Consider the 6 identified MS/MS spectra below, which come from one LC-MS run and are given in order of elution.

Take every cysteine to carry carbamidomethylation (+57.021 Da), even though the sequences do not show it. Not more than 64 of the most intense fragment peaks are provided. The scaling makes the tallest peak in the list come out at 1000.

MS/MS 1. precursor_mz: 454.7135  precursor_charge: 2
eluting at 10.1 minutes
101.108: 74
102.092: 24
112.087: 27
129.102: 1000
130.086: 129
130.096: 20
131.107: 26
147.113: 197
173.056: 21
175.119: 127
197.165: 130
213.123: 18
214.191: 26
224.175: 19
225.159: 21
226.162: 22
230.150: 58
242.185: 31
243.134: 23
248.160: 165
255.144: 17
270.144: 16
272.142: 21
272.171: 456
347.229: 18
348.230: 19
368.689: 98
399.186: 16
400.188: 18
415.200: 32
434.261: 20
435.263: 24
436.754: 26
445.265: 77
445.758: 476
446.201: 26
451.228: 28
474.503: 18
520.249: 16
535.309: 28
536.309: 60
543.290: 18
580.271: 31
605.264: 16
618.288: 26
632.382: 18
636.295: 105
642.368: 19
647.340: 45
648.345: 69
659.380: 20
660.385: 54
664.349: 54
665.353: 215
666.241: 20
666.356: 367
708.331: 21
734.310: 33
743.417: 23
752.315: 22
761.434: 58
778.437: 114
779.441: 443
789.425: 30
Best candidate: GDREFER, fairly confident
Theoretical neutral mass: 907.4148 Da; Measured neutral mass: 907.412 Da; Residues whose order the peaks leave open: G1-D2
Matched peaks: 175.119 -> y1, 451.228 -> y3, 580.271 -> y4, 368.689 -> y5++, 173.056 -> b2, 605.264 -> b5, 734.310 -> b6, 446.201 -> prec-NH3++, 112.087 -> Imm-R-NH3
Probable second peptide in the scan: KIETSVTK (2+, m/z 453.27): 147.113 -> y1, 242.185 -> b2, 248.160 -> y2, 347.229 -> y3, 434.261 -> y4, 535.309 -> y5, 664.349 -> y6

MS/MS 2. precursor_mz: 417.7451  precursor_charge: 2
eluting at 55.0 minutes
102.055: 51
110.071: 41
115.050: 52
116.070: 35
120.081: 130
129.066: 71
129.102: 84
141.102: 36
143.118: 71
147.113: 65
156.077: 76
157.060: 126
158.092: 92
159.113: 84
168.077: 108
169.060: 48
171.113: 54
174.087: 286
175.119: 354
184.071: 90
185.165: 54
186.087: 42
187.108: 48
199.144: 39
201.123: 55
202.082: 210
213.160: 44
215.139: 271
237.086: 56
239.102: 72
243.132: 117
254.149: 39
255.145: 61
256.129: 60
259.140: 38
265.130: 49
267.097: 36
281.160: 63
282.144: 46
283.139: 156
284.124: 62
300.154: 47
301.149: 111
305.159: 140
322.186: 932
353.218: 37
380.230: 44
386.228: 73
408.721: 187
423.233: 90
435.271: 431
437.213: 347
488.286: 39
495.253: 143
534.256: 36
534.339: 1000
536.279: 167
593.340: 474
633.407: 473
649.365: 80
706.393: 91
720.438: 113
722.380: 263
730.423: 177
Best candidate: NSVVLFR, confident
Theoretical neutral mass: 833.4759 Da; Measured neutral mass: 833.476 Da; Residues whose order the peaks leave open: none
Matched peaks: 175.119 -> y1, 322.186 -> y2, 435.271 -> y3, 534.339 -> y4, 633.407 -> y5, 720.438 -> y6, 202.082 -> b2, 301.149 -> b3, 158.092 -> y1-NH3, 305.159 -> y2-NH3, 184.071 -> b2-H2O, 283.139 -> b3-H2O, 284.124 -> b3-NH3, 174.087 -> a2, 159.113 -> internal SV-CO, 185.165 -> internal VL-CO, 187.108 -> internal SV, 199.144 -> internal VV, 213.160 -> internal VL, 120.081 -> Imm-F

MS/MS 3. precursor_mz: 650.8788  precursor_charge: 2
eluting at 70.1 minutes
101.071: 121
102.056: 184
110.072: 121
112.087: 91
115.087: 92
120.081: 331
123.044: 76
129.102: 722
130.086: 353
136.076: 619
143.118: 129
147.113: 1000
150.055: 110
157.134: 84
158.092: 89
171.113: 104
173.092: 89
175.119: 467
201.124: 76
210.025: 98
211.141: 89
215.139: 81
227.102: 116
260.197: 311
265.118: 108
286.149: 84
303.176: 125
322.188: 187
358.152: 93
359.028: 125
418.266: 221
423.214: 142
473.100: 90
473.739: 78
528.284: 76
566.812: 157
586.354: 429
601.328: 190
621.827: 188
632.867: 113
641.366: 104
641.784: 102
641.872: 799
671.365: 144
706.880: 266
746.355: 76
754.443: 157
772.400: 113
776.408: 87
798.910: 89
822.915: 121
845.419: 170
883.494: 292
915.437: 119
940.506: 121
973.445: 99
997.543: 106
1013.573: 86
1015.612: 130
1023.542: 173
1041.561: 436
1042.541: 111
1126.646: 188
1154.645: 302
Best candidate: ERLEILEGTLK, confident
Theoretical neutral mass: 1299.7398 Da; Measured neutral mass: 1299.743 Da; Residues whose order the peaks leave open: L3-E4
Matched peaks: 147.113 -> y1, 260.197 -> y2, 418.266 -> y4, 1015.612 -> y9, 586.354 -> y10++, 286.149 -> b2, 528.284 -> b4, 641.366 -> b5, 754.443 -> b6, 883.494 -> b7, 940.506 -> b8, 1041.561 -> b9, 1154.645 -> b10, 129.102 -> y1-H2O, 130.086 -> y1-NH3, 322.188 -> y6-NH3++, 1023.542 -> b9-H2O, 102.056 -> a1, 1126.646 -> a10, 641.872 -> prec-H2O++, 215.139 -> internal TL, 112.087 -> Imm-R-NH3

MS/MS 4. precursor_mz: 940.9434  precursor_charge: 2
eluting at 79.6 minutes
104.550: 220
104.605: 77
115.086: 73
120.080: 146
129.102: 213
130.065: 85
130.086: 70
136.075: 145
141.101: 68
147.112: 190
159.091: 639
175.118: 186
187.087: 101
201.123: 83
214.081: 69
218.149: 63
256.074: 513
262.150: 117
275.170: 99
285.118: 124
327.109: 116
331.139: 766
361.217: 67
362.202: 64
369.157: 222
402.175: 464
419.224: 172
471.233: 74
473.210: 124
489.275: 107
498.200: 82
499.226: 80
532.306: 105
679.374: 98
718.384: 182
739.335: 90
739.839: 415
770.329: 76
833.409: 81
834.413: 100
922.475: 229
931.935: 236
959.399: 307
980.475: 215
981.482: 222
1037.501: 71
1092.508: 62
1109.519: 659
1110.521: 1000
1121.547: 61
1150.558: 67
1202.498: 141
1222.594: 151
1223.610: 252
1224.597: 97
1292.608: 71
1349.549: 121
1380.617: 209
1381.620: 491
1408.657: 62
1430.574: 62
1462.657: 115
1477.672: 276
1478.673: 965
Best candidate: SRNDEELDGWFLGSGAK, confident
Theoretical neutral mass: 1879.8701 Da; Measured neutral mass: 1879.872 Da; Residues whose order the peaks leave open: S1-D4, E5-L7, G9-W10
Matched peaks: 147.112 -> y1, 218.149 -> y2, 275.170 -> y3, 362.202 -> y4, 419.224 -> y5, 532.306 -> y6, 679.374 -> y7, 922.475 -> y9, 1037.501 -> y10, 1408.657 -> y13, 473.210 -> b4, 959.399 -> b8, 1202.498 -> b10, 1462.657 -> b12, 129.102 -> y1-H2O, 130.086 -> y1-NH3, 201.123 -> y2-NH3, 931.935 -> prec-H2O++, 120.080 -> Imm-F, 159.091 -> Imm-W

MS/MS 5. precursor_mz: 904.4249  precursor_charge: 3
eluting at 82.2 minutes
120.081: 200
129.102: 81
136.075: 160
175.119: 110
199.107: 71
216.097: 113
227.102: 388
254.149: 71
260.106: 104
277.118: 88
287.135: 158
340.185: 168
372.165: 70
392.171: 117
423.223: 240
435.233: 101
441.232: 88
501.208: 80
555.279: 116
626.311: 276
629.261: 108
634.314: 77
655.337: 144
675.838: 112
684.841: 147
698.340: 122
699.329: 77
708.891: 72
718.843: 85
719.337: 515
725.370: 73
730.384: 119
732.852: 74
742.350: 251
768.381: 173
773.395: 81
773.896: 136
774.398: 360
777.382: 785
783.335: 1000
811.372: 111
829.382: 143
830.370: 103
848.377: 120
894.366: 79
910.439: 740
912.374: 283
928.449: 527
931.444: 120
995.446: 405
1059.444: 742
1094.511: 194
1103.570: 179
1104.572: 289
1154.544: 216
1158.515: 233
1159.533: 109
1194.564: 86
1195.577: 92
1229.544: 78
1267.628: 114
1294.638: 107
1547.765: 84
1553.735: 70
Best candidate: AYHEQLSVPEITNAVFEPSSM[+15.9949]M[+15.9949]AK, confident
Theoretical neutral mass: 2710.2619 Da; Measured neutral mass: 2710.253 Da; Residues whose order the peaks leave open: A1-H3, P9-E10, P18-K24
Matched peaks: 783.335 -> y7, 392.171 -> y7++, 912.374 -> y8, 1059.444 -> y9, 1158.515 -> y10, 1229.544 -> y11, 372.165 -> b3, 501.208 -> b4, 629.261 -> b5, 742.350 -> b6, 829.382 -> b7, 928.449 -> b8, 1154.544 -> b10, 1267.628 -> b11, 634.314 -> b11++, 684.841 -> b12++, 777.382 -> b14++, 129.102 -> y1-H2O, 719.337 -> y7-CH4SO, 848.377 -> y8-CH4SO, 894.366 -> y8-H2O, 995.446 -> y9-CH4SO, 1094.511 -> y10-CH4SO, 811.372 -> b7-H2O, 910.439 -> b8-H2O, 675.838 -> b12-H2O++, 732.852 -> b13-H2O++, 768.381 -> b14-H2O++, 199.107 -> internal PE-CO, 216.097 -> internal TN, 227.102 -> internal PE, 277.118 -> internal FE, 287.135 -> internal TNA, 340.185 -> internal PEI, 441.232 -> internal PEIT, 555.279 -> internal PEITN, 626.311 -> internal PEITNA, 120.081 -> Imm-F, 136.075 -> Imm-Y

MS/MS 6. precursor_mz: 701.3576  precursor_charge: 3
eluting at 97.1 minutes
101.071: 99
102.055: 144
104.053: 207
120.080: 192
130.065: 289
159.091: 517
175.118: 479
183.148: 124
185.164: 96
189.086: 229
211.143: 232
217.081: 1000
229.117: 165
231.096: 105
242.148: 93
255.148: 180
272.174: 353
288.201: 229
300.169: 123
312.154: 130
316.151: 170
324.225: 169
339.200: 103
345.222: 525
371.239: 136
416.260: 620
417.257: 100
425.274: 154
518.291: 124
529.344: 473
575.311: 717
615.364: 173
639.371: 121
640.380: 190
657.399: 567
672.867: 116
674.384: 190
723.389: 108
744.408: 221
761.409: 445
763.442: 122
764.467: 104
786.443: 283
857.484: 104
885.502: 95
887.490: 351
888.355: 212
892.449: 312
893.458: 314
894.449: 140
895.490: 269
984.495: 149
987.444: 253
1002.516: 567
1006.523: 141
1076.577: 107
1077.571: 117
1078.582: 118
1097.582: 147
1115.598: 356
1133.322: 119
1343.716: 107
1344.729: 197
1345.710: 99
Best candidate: WLGSEEWVLDTEQLAGLR, confident
Theoretical neutral mass: 2101.0480 Da; Measured neutral mass: 2101.051 Da; Residues whose order the peaks leave open: W1-L2, G3-V8
Matched peaks: 175.118 -> y1, 288.201 -> y2, 345.222 -> y3, 416.260 -> y4, 529.344 -> y5, 657.399 -> y6, 786.443 -> y7, 887.490 -> y8, 1002.516 -> y9, 1115.598 -> y10, 300.169 -> b2, 987.444 -> b8, 640.380 -> y6-NH3, 1097.582 -> y10-H2O, 272.174 -> a2, 189.086 -> internal SE-CO, 217.081 -> internal SE, 229.117 -> internal LD, 231.096 -> internal TE, 242.148 -> internal QL, 101.071 -> Imm-Q, 102.055 -> Imm-E, 159.091 -> Imm-W

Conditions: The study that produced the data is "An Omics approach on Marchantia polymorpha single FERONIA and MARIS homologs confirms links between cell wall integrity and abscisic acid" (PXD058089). The origin of the sample is Marchantia polymorpha. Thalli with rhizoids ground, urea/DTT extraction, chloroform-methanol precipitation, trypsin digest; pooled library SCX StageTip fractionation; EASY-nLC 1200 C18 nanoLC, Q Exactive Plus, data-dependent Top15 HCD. The digestion used trypsin. The peptide ions were fragmented by HCD; the mass spectrometer was Q Exactive Plus.